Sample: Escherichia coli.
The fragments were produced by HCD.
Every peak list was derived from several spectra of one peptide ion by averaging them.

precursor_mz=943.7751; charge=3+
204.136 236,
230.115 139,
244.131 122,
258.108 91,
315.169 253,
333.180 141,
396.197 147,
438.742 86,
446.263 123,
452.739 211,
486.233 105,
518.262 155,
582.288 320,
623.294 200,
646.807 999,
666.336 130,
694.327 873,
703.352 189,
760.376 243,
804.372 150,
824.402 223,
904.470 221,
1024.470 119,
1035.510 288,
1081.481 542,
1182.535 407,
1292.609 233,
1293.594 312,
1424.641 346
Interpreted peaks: y2 = 204.14 | int QT = 230.12 | int QE = 258.11 | y3-H2O = 315.17 | y3 = 333.18 | b7²⁺ = 396.20 | y4 = 446.26 | b8²⁺ = 452.74 | b4 = 486.23 | b9²⁺ = 518.26 | b10²⁺ = 582.29 | b5 = 623.29 | b11²⁺ = 646.81 | a6 = 666.34 | b6 = 694.33 | b12²⁺ = 703.35 | b13²⁺ = 760.38 | y7 = 804.37 | b14²⁺ = 824.40 | b8 = 904.47 | y9 = 1024.47 | b9 = 1035.51 | y10 = 1081.48 | y11 = 1182.54 | b11 = 1292.61 | b11 M+1 = 1293.59 | y13 = 1424.64
Call: VDRDHAPLMQEINQTGGYNDEIEGK
Reliability: 99%
Formula: C118H185N35O44S; Explained intensity: 97%; Bond coverage: 17 of 24; Species: Escherichia coli